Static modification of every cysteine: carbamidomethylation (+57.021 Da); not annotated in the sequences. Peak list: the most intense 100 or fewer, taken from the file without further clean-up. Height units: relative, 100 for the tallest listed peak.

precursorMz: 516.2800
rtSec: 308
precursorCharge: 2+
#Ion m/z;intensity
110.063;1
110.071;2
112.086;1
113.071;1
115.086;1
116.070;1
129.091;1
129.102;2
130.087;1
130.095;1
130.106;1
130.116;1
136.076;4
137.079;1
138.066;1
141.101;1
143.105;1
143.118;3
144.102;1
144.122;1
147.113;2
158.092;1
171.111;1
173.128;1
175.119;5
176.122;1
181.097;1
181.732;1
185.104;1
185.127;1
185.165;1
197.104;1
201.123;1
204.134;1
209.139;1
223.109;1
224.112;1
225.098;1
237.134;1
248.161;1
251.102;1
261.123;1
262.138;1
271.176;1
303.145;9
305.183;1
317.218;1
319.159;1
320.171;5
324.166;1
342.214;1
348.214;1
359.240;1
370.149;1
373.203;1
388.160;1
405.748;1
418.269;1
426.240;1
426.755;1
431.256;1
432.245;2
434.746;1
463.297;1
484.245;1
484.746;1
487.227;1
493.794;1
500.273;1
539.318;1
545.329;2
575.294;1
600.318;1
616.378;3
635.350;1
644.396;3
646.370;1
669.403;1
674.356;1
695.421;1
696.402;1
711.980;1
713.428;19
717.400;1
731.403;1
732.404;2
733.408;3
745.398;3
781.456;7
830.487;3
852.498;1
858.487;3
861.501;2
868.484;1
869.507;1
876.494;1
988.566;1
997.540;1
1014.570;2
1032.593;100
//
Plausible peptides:
  YSHVILGDK, 90%
Mass error: +0.7 ppm
Intensity explained: 14%
Backbone bonds with an ion: 8 of 8
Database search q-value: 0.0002
Precursor neutral mass: 1030.545 Da
Order taken from the database: none
Peak annotations:
ion	m/z
y1	147.113
y2	262.138
y3	319.159
y4	432.245
y5	545.329
y6	644.396
y7	781.456
y8	868.484
y8(2+)	434.746
b2	251.102
b3	388.160
b4	487.227
b5	600.318
y1-H2O	129.102
y1-NH3	130.087
b3-H2O	370.149
a2	223.109
immonium H	110.071
immonium Y	136.076
y1-H2O iso1	130.106
immonium Y iso1	137.079
a2 iso1	224.112

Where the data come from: The sample was digested using trypsin. Note that the instrument was Orbitrap Fusion Lumos.